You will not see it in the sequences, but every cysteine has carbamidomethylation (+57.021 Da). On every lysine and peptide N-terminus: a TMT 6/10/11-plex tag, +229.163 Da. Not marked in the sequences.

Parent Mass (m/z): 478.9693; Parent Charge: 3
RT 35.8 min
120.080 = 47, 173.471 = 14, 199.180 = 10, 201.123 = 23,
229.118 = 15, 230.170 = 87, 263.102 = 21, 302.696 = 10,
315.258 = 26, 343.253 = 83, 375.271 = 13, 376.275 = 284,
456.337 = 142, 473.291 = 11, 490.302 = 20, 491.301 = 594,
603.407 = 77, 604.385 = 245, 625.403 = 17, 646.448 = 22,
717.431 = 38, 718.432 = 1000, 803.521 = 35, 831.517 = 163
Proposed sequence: ILFDILDK
Probability: 99%
Error: -2.7 ppm | Matched intensity: 96% | Bond coverage: 7 of 7 | From protein: Kynurenine 3-monooxygenase (BNA4, G0S2M8) | Position in protein: 352-359
Explained peaks:
376.275 → y1
491.301 → y2
604.385 → y3
302.696 → y3^2+
343.253 → b1
456.337 → b2
603.407 → b3
718.432 → b4
831.517 → b5
315.258 → a1
803.521 → a5
473.291 → prec-NH3^3+
201.123 → int DI-CO
229.118 → int DI
263.102 → int FD
120.080 → Imm-F
230.170 → tag ion

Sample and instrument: The specimen is from Thermochaetoides thermophila. Conditions of this sample: strain: CGMCC 3.17990; material: mycelium; medium: CCM medium; time: 3 days growth; temperature: 30, 50 and 55 °C mixed in one TMT set; fraction: 15. Digestion was done with trypsin. Fragment spectra were generated by HCD and measured on Q Exactive Plus.